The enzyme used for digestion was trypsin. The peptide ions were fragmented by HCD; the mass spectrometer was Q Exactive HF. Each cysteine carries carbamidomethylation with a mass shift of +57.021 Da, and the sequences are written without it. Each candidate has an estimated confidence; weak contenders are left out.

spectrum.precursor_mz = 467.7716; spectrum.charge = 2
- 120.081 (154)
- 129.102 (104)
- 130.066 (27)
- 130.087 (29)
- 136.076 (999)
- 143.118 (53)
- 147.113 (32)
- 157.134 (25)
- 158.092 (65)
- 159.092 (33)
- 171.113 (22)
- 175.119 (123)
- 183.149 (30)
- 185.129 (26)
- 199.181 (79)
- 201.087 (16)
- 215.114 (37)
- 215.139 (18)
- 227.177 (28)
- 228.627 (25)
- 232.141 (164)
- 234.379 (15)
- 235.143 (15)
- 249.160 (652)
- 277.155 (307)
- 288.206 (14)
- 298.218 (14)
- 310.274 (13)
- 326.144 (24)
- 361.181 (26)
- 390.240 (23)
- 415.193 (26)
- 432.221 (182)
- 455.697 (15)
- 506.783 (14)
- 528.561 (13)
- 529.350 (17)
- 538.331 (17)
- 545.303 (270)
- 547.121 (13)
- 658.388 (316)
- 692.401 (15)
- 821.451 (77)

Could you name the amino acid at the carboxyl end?
R (arginine).

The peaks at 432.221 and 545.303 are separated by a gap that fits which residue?
gap=113.082; residue=leucine or isoleucine (L/I); residue mass=113.084

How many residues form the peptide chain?
Its length is 8 residues.

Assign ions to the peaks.
y_1 (175.119), y_2 (232.141), y_3 (361.181), y_4 (432.221), y_5 (545.303), y_6 (658.388), y_7 (821.451), b_2 (277.155), b_3 (390.240), y_1-NH3 (158.092), y_2-NH3 (215.114), y_4-NH3 (415.193), a_2 (249.160), int LA-CO (157.134), int LA (185.129), int LL-CO (199.181), int AE (201.087), int LL (227.177), immonium Y (136.076)

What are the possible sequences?
LYLLAEGR
Reliability: 99%

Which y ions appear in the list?
y1, y2, y3, y4, y5, y6 and y7.

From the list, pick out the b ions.
b2 and b3.

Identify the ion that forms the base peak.
The peak at m/z 136.076 belongs to immonium Y, i.e. the immonium ion of tyrosine.

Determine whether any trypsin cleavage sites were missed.
Count: 0.